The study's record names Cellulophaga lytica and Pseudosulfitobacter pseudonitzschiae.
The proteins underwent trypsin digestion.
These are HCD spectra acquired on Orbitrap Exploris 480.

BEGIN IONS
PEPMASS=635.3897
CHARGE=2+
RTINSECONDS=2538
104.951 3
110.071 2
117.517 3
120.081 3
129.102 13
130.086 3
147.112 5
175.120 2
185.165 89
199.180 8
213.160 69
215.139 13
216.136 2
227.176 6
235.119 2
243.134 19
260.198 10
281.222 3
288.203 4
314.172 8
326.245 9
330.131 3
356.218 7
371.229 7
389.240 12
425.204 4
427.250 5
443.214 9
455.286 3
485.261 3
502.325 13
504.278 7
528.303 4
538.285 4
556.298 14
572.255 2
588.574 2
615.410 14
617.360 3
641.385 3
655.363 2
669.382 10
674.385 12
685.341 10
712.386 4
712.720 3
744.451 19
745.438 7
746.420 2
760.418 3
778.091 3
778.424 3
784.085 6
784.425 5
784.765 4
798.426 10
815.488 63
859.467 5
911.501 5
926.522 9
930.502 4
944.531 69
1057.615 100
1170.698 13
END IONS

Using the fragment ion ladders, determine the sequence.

The precursor sits at m/z 635.3897 with charge 2+, so the neutral mass is 1268.765 Da.

y series, reading in from the C-terminus, initial value water plus a proton (19.018):
y1 147.112: +128.094 = K
y2 260.198: +113.086 = L/I
y3 389.240: +129.042 = E
y4 502.325: +113.085 = L/I
y5 615.410: +113.085 = L/I
y6 744.451: +129.041 = E
y7 815.488: +71.037 = A
y8 944.531: +129.043 = E
y9 1057.615: +113.084 = L/I
y10 1170.698: +113.083 = L/I
Delta mass, final y ion to intact peptide (MH+): 99.07 = V

b ions in order from the N-terminus, measured from a proton (1.007):
b2 213.160: +212.153 = a gap that could be L/I + V
b3 326.245: +113.085 = L/I
b4 455.286: +129.041 = E
b6 655.363: +200.077 = a gap that could be A + E, or C + P

Spectrum assigned to VLLEAELLELK (calc. 1268.759 Da). These steps cannot tell L from I.

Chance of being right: 0.99
Peak labels:
* 147.112 = y1 +K
* 260.198 = y2 +L
* 389.240 = y3 +E
* 502.325 = y4 +L
* 615.410 = y5 +L
* 744.451 = y6 +E
* 815.488 = y7 +A
* 944.531 = y8 +E
* 1057.615 = y9 +L
* 1170.698 = y10 +L
* 213.160 = b2 +VL
* 326.245 = b3 +L
* 455.286 = b4 +E
* 655.363 = b6 +AE
* 129.102 = y1-H2O
* 130.086 = y1-NH3
* 371.229 = y3-H2O
* 926.522 = y8-H2O
* 185.165 = a2
* 199.180 = internal LL-CO
* 215.139 = internal LE-CO
* 227.176 = internal LL
* 243.134 = internal LE
* 314.172 = internal LEA
* 330.131 = internal EAE
* 356.218 = internal LLE
* 443.214 = internal LEAE
* 485.261 = internal ELLE